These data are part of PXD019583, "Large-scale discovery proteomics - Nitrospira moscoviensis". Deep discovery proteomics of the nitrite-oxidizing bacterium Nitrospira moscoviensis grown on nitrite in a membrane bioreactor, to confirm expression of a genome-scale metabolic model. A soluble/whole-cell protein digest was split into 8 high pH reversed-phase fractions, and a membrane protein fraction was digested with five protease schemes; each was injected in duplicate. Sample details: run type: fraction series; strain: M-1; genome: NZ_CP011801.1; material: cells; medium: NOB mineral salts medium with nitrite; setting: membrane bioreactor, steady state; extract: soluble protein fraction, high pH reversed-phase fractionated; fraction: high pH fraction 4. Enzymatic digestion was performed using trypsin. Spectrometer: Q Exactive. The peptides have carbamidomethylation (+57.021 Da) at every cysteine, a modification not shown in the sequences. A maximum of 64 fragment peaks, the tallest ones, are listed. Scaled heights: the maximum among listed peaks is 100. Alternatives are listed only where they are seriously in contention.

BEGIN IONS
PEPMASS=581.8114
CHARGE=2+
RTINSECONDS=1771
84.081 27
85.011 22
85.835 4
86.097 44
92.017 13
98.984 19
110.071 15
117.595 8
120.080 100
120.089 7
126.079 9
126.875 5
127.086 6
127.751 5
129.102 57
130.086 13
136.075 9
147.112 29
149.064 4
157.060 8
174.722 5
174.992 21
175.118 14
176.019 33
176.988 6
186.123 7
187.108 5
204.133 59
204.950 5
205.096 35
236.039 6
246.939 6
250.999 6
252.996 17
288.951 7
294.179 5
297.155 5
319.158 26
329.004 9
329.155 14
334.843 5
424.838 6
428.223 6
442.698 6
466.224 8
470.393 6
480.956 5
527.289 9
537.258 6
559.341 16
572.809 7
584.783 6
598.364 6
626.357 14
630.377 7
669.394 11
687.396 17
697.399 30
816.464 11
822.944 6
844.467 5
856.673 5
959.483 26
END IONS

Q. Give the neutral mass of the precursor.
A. 1161.608 Da, found by subtracting 1.00728 from the m/z and multiplying the difference by 2.

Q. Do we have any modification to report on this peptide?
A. Yes. Modification(s): deamidation on N9.

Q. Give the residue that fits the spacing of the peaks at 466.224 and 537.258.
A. The difference is 71.034, which corresponds to alanine (A), residue mass 71.037.

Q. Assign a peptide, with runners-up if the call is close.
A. RGDVVVAFN[Deamidated]GK [99%]

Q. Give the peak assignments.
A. 147.112 = y1 +K, 204.133 = y2 +G, 319.158 = y3 +N[Deamidated], 466.224 = y4 +F, 537.258 = y5 +A, 329.155 = b3 +RGD, 428.223 = b4 +V, 527.289 = b5 +V, 626.357 = b6 +V, 697.399 = b7 +A, 844.467 = b8 +F, 959.483 = b9 +N[Deamidated], 129.102 = y1-H2O, 130.086 = y1-NH3, 186.123 = y2-H2O, 187.108 = y2-NH3, 598.364 = a6, 816.464 = a8, 572.809 = parent-H2O++, 84.081 = immonium K-NH3, 120.080 = immonium F

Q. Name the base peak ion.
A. Peak at m/z 120.080, assigned immonium F: the immonium ion of phenylalanine.